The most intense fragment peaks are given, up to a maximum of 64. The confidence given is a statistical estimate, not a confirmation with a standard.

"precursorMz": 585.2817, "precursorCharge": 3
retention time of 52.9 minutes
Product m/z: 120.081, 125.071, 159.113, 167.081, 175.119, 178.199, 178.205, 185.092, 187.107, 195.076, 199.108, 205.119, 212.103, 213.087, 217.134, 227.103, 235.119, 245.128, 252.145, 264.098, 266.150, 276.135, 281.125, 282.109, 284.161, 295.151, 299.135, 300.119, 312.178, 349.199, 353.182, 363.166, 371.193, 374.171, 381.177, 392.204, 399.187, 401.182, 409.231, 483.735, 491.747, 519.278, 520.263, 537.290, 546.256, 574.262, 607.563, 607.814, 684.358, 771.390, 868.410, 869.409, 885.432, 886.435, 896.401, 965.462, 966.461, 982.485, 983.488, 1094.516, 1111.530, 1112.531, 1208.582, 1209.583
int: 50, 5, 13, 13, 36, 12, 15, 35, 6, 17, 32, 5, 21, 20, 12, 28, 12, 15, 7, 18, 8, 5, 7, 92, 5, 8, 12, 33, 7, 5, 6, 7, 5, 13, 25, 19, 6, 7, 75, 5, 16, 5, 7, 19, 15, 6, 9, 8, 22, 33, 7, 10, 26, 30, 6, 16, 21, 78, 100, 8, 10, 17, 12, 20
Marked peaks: 120.08 immonium F, 159.11 int SV-CO, 175.12 y1, 185.09 a2, 187.11 int SV, 195.08 b2-H2O, 199.11 int PE-CO, 205.12 y3(2+), 212.10 int PN, 213.09 b2, 217.13 int FP-CO, 227.10 int PE, 235.12 int PH, 245.13 int FP, 266.15 int PSV-H2O, 276.14 int FQ, 281.13 int PNS-H2O, 282.11 b3-H2O, 284.16 int PSV, 295.15 y2-NH3, 299.14 int PNS, 300.12 b3, 312.18 y2, 363.17 int SFQ, 371.19 a4, 374.17 int FPE, 381.18 b4-H2O, 392.20 y3-NH3, 399.19 b4, 409.23 y3, 491.75 y8(2+), 519.28 y4-H2O, 520.26 y4-NH3, 537.29 y4, 546.26 b5, 574.26 int PNSFQ, 684.36 y5, 771.39 y6, 868.41 y7-NH3, 869.41 b8, 885.43 y7, 965.46 y8-NH3, 982.49 y8, 1111.53 y9, 1208.58 y10
Rank 1: DPSVFPEPNSFQPHR
How sure: firm
Modified residues: none
Calculated monoisotopic mass: 1752.8220 Da
Intensity explained: 74%
Protein match: Sterol 26-hydroxylase, mitochondrial (Cyp27a1, Q9DBG1)
Location: 437-451
Organism: Mus musculus
Order not shown by the fragments: D1-P2

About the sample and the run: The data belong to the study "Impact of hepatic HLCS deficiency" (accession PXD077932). Sample from Mus musculus. Recorded for this sample: run type: fraction series; material: liver; genotype: Hlcs floxed; time: 24 h fasted; tmt mix: eGFP-injected control and iCre-injected Hlcs liver knockout; fraction: 7. Digest: trypsin. Acquired on Orbitrap Fusion Lumos with HCD.